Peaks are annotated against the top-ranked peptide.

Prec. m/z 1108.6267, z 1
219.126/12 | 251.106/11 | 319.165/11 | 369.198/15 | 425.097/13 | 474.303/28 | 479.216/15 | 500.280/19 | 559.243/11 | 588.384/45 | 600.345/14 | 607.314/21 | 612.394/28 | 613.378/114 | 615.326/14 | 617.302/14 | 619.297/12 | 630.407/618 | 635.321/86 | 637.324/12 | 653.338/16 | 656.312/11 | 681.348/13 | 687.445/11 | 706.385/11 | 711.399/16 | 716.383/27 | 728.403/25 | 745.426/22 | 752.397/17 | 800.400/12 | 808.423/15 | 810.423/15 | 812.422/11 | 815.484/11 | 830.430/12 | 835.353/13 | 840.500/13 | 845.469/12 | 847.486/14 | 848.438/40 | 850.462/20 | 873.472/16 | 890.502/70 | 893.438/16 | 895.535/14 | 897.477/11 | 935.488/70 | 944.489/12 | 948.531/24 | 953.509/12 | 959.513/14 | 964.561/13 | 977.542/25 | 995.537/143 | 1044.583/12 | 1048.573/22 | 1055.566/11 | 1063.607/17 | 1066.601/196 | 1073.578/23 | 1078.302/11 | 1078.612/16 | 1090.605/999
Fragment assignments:
  219.126 y2
  474.303 y4
  630.407 y5
  745.426 y6
  251.106 b2
  479.216 b4
  635.321 b5
  890.502 b7
  977.542 b8
  612.394 y5-H2O
  613.378 y5-NH3
  728.403 y6-NH3
  840.500 y7-H2O
  617.302 b5-H2O
  716.383 b6-H2O
  873.472 b7-NH3
  959.513 b8-H2O
  607.314 a5
  1090.605 precursor-H2O
Sequence: SYLDRVRSL
Certainty: 99%
Chemical formula: C48H81N15O15
Precursor error: +14.2 ppm
Intensity explained: 67%
Cleavages seen: 6 of 8
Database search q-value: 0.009
Taxon: Homo sapiens
Observed mass: 1107.619 Da
Order taken from the database: S1-Y2, V6-R7

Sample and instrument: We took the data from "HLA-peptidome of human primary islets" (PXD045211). The origin of the sample is Homo sapiens. Sample conditions: material: pancreatic islets; clinical group: non-diabetic donor; treatment: none (untreated); extract: HLA class I-bound peptides (W6/32 immunoprecipitation). Take into account that no protease digestion was applied to these peptides. Data acquired on timsTOF SCP.